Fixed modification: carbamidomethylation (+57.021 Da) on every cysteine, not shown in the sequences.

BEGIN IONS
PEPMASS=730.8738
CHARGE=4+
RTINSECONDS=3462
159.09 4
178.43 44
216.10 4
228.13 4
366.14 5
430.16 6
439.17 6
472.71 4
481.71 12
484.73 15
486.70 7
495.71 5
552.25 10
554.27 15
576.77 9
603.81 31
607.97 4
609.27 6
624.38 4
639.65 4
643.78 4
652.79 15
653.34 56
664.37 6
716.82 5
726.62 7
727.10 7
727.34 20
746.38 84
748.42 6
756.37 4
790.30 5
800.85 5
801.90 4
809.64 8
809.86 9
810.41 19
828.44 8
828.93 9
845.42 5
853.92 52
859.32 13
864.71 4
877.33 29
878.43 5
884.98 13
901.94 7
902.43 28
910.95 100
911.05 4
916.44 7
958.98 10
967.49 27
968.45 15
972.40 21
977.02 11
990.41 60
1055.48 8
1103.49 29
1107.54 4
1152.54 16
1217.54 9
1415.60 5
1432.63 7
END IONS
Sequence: LSRPAVITDKVM[+15.9949]PACLPSPDYM[+15.9949]VTAR
ID confidence: 0.90
Also possible: none found
Elemental formula: C126H210N34O39S3 | Theoretical neutral mass: 2919.4657 Da | Mass error: +0.1 ppm | Bonds covered: 8 of 25 | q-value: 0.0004 | Protein match: Apolipoprotein(a) (LPA, P08519) | Residues: 1910-1935 | Precursor neutral mass: 2919.466 Da | Order not fixed by the main ion series: L1-V6, I7-M12, P13-A14, P19-D20, Y21-R26
Identified fragments:
1152.54	y(10)
484.73	y(8) 2+
968.45	y(8)
884.98	b(16) 2+
977.02	b(18) 2+
828.93	b(15) 2+ 13C
576.77	y(10) 2+
828.44	b(15) 2+
1055.48	y(9)
726.62	precursor-NH3 4+
664.37	b(12) 2+
748.42	b(14) 2+
756.37	y(6)
624.38	b(6)

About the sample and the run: The sample derives from Homo sapiens. Sample details: material: synovial fluid, immunoprecipitated; clinical group: rheumatoid arthritis. The protein sample was treated with trypsin for digestion. Fragmentation: HCD; instrument: Orbitrap Fusion Lumos.